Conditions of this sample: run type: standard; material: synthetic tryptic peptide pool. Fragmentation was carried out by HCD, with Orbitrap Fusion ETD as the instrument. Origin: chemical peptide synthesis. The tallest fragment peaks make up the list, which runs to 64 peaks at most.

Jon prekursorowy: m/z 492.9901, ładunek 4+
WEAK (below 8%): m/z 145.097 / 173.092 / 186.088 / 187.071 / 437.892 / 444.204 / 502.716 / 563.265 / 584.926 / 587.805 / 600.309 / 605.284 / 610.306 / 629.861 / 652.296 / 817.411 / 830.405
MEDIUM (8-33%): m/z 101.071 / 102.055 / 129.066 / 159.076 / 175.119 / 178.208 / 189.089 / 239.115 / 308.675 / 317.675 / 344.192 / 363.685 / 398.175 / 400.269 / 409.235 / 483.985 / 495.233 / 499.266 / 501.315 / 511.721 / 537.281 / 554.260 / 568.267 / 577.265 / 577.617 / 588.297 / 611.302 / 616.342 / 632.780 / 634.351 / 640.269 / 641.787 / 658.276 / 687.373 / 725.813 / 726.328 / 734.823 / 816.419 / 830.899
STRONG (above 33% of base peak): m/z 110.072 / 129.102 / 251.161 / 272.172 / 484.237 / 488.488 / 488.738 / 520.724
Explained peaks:
mz,ion
175.119,y_1 +R
272.172,y_2 +P
400.269,y_3 +K
501.315,y_4 +T
251.161,y_4²⁺
616.342,y_5 +D
308.675,y_5²⁺
687.373,y_6 +A
344.192,y_6²⁺
816.419,y_7 +E
537.281,y_10²⁺ +SGI
587.805,y_11²⁺ +T
437.892,y_12³⁺ +H
173.092,b_2 +TA
658.276,b_7
398.175,b_8²⁺ +H
520.724,b_11²⁺ +TSG
577.265,b_12²⁺ +I
641.787,b_13²⁺ +E
734.823,b_15²⁺ +AD
640.269,b_7-H2O
511.721,b_11-H2O²⁺
568.267,b_12-H2O²⁺
632.780,b_13-H2O²⁺
725.813,b_15-H2O²⁺
145.097,a_2
488.488,p-H2O⁴⁺
488.738,p-NH3⁴⁺
159.076,int. AS
187.071,int. AD
189.089,int. TS
239.115,int. HT
102.055,imm E
110.072,imm H
817.411,y_7 isotope
Suggested sequence: TASHSSSHTSGIEADTKPR
Match probability: 99%
Mass error: +0.8 ppm | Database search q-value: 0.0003 | Specificity: one end was not made by the enzyme | Residues whose order the peaks leave open: T1-A2, S3-S7, S10-G11